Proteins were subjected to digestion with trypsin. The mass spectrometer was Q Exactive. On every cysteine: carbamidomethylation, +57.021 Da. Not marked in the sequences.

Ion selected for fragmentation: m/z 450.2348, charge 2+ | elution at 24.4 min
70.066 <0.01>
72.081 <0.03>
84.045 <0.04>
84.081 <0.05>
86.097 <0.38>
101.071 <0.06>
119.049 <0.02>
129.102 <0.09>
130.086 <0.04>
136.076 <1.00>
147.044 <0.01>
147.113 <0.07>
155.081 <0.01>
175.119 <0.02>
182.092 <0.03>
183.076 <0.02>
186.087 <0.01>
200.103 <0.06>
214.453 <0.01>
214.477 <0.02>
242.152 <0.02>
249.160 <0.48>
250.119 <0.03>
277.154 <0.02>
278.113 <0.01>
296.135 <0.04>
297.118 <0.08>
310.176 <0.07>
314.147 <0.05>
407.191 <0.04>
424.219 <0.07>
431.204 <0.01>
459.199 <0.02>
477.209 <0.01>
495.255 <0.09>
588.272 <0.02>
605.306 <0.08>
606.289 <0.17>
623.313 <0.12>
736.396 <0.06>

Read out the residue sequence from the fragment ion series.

The precursor ion at m/z 450.2348 carries charge 2+, so its neutral mass is 898.455 Da.

y series, read from the C-terminus, beginning at water plus a proton (19.018):
y1 147.113: +128.095 = K
y2 310.176: +163.063 = Y
y3 424.219: +114.043 = N
y4 495.255: +71.036 = A
y5 623.313: +128.058 = Q
y6 736.396: +113.083 = L/I
From: last y ion; to: whole peptide (MH+); difference: 163.07 = Y

Result: YIQANYK, 898.455 Da (calculated). The ladders do not distinguish L from I.

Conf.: confident
Assigned peaks:
- imm. Q-NH3, 84.045
- imm. K-NH3, 84.081
- imm. L/I, 86.097
- imm. Q, 101.071
- y1-H2O, 129.102
- y1-NH3, 130.086
- imm. Y, 136.076
- y1, 147.113
- AN internal, 186.087
- QA internal, 200.103
- IQ internal, 242.152
- a2, 249.160
- NY-CO internal, 250.119
- b2, 277.154
- NY internal, 278.113
- y2, 310.176
- QAN internal, 314.147
- y3-NH3, 407.191
- y3, 424.219
- QANY internal, 477.209
- y4, 495.255
- y5-NH3, 606.289
- y5, 623.313
- y6, 736.396